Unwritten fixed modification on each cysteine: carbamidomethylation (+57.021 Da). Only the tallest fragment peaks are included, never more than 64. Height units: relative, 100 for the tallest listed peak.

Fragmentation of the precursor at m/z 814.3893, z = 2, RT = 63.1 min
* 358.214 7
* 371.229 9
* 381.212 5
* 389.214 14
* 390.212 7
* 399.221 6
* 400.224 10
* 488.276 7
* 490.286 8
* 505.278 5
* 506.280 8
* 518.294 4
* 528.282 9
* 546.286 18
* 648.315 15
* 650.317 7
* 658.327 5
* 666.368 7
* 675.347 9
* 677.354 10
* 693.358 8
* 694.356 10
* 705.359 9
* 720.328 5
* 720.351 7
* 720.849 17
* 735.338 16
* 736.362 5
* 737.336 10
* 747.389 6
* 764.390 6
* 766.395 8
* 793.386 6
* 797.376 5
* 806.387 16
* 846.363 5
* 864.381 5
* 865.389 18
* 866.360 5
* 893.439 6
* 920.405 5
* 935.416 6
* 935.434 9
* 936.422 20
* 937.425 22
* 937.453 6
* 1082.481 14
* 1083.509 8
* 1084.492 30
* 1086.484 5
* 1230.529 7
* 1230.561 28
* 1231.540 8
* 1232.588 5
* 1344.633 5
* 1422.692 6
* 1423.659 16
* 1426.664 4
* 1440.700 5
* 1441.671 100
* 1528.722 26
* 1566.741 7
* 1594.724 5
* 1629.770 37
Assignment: TSPLFFAESCVGQGK
Confidence in the match: 0.99
Calculated mass: 1626.7712 Da; Explained intensity: 26%; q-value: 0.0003; Neutral mass: 1626.764 Da
Explained peaks:
y4	389.214
y5	488.276
y6	648.315
y7	735.338
y8	864.381
y9	935.434
y10	1082.481
y13^2+	720.351
b4	399.221
b5	546.286
b6	693.358
b7	764.390
b8	893.439
y8-18	846.363
y13-17	1422.692
b4-18	381.212
b5-18	528.282
b6-18	675.347
a4	371.229
a5	518.294
int(PLFF)	505.278
int(PLFFAE)	705.359

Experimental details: Digest: trypsin. Instrument: timsTOF Pro.